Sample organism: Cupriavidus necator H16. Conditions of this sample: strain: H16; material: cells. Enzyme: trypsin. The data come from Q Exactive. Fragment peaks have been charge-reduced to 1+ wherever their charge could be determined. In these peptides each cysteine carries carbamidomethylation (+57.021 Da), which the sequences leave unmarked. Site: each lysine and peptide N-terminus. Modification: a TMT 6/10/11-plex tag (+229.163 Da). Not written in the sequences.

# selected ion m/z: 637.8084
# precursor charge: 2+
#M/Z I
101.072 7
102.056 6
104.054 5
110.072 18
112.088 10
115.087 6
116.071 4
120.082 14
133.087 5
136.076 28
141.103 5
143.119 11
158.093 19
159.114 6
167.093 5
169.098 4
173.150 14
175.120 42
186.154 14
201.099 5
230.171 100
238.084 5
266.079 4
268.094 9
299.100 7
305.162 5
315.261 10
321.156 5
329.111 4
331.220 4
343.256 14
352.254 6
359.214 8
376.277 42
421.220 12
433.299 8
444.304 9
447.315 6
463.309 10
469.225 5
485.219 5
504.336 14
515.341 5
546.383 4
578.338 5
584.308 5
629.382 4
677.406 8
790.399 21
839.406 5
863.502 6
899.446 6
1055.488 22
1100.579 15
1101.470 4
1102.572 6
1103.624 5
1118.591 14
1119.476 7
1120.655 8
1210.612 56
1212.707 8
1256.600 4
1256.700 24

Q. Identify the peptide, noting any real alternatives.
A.
* LTACDM(ox)YR (98%)

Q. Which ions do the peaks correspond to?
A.
- 104.05: immonium M
- 112.09: immonium R-NH3
- 136.08: immonium Y
- 158.09: y1-NH3+
- 175.12: y1+
- 230.17: intact tag
- 315.26: a1+
- 321.16: y2-NH3+
- 343.26: b1+
- 421.22: y3-CH4SO+
- 444.30: b2+
- 485.22: y3+
- 515.34: b3+
- 790.40: b5+

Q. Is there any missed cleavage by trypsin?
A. No.

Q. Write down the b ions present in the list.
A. b1, b2, b3 and b5.

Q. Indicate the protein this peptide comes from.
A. Ribulose bisphosphate carboxylase large chain, chromosomal (cbbL1, Q0K1E0), residues 77 to 84 (other genes whose proteins hold it: 1).